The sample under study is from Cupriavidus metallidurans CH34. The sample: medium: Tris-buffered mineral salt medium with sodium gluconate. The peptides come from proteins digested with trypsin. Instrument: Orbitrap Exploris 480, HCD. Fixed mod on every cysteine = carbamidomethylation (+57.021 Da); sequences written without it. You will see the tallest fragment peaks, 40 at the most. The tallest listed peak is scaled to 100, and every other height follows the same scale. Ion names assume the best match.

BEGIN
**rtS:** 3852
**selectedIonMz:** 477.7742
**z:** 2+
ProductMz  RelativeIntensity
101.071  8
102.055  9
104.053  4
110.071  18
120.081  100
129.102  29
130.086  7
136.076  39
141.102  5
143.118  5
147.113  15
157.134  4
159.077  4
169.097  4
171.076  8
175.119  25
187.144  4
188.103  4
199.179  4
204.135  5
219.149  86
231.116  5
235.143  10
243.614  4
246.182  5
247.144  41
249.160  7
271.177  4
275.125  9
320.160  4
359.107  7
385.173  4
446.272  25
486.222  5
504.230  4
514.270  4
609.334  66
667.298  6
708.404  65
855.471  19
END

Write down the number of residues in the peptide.
Its length is 8 residues.

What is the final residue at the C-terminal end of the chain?
Residue: arginine (R).

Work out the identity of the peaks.
120.081 (immonium F); 136.076 (immonium Y); 159.077 (int(GT)); 175.119 (y1); 219.149 (a2); 247.144 (b2); 271.177 (y2-NH3); 320.160 (int(VYG)); 446.272 (y4); 609.334 (y5); 708.404 (y6); 855.471 (y7)

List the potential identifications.
  VFVYGTLR (prob. 0.99)

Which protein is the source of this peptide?
Gamma-glutamylcyclotransferase AIG2-like domain-containing protein (ytfP, Q1LNL0), residues 4 to 11.

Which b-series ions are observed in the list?
b2.

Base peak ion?
m/z 120.081: immonium F, the immonium ion of phenylalanine.

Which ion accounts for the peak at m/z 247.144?
Peak at m/z 247.144, assigned b2: the first 2 residues (VF), charge 1+.